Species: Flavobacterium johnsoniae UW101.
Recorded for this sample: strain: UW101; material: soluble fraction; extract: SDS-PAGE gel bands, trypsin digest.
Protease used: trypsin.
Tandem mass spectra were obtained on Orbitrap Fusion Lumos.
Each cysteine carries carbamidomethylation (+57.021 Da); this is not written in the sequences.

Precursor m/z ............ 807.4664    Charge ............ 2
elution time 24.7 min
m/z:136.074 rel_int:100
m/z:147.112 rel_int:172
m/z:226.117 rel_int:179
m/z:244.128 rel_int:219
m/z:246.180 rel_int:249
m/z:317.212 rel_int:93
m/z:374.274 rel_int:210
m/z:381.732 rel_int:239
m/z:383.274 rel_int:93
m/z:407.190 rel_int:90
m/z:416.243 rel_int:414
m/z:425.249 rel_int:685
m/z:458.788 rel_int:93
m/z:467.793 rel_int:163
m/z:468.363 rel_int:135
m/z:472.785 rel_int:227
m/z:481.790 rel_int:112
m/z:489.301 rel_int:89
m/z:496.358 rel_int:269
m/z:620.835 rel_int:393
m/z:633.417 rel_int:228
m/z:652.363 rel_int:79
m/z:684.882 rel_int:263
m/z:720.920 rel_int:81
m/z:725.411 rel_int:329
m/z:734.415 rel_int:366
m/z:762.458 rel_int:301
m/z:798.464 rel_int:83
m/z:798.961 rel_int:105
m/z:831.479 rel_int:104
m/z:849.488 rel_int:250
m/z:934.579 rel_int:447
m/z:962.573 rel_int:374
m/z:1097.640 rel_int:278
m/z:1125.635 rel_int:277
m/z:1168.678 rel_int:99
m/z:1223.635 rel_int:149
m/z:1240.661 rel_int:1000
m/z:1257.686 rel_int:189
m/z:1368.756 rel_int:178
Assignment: RLIIHESIYDKVK
Confidence in the match: confident, 99%
Formula: C74H124N20O20; Theoretical neutral mass: 1612.9301 Da; Precursor error: -7.3 ppm; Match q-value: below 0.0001; Organism: Flavobacterium johnsoniae; Neutral mass: 1612.918 Da; Residues whose order the peaks leave open: R1-I3
Assigned peaks: 136.074 is immonium Y, 147.112 is y1, 244.128 is internal DK, 246.180 is y2, 374.274 is y3, 381.732 is b6²⁺, 383.274 is b3, 407.190 is internal YDK, 416.243 is b7-H2O²⁺, 425.249 is b7²⁺, 468.363 is a4, 472.785 is b8-H2O²⁺, 481.790 is b8²⁺, 489.301 is y4, 496.358 is b4, 620.835 is b10²⁺, 633.417 is b5, 652.363 is y5, 684.882 is b11²⁺, 725.411 is b12-H2O²⁺, 734.415 is b12²⁺, 762.458 is b6, 798.464 is precursor-H2O²⁺, 798.961 is precursor-NH3²⁺, 831.479 is b7-H2O, 849.488 is b7, 934.579 is a8, 962.573 is b8, 1097.640 is a9, 1125.635 is b9, 1223.635 is b10-NH3, 1240.661 is b10, 1368.756 is b11